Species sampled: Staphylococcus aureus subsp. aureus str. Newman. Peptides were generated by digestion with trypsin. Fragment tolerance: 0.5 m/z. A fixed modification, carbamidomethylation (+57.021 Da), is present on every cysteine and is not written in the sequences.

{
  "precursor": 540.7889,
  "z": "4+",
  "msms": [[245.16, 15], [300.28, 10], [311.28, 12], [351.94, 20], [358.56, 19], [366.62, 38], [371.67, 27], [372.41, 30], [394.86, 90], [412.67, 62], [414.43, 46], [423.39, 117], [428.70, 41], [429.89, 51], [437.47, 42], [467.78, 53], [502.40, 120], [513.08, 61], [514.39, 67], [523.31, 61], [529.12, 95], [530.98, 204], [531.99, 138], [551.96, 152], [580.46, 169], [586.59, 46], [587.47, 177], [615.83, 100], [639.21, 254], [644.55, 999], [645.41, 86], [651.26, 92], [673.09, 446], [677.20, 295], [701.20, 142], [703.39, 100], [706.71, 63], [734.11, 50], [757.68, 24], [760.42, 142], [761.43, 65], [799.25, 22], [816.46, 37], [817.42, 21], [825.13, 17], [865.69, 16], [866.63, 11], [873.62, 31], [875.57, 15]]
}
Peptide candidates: no confident match